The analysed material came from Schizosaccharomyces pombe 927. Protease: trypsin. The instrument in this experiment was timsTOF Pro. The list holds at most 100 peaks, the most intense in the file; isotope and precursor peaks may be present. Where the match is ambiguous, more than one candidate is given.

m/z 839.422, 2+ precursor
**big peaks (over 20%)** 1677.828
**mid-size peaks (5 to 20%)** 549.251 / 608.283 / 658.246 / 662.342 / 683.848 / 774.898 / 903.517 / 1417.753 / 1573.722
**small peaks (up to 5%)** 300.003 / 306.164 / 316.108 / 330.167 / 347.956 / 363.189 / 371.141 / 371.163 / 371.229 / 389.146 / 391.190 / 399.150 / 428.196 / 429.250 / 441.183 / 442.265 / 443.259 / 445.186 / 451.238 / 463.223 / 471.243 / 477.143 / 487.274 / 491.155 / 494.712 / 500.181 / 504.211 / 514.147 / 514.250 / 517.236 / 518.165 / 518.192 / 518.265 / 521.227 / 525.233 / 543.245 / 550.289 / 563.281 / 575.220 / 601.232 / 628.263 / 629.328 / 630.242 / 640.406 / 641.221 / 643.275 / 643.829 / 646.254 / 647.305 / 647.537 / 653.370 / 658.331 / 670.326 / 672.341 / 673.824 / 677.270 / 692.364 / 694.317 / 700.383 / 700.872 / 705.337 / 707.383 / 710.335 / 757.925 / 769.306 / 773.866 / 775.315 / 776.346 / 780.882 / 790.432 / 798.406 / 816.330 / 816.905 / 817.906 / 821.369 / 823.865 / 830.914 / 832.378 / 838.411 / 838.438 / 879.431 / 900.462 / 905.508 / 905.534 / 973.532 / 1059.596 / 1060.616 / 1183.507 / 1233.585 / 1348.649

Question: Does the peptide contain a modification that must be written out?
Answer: No, nothing to report.

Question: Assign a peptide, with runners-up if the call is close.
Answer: EMQETGVIKLEGESK 0.99

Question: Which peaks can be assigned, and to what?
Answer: y3 363.189, y5 549.251, y6 662.342, y7 790.432, y8 903.517, y10 1059.596, y13 1417.753, y14(2+) 774.898, b3 389.146, b4 518.192, b7 775.315, b12(2+) 658.331, y8-18(2+) 443.259, y13-18(2+) 700.383, y13-17(2+) 700.872, b3-18 371.141, b4-18 500.181, b5-18 601.232, b6-18 658.246, p-17(2+) 830.914, p 1677.828, internal KLE 371.229

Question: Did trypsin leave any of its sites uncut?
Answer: 1: after K9.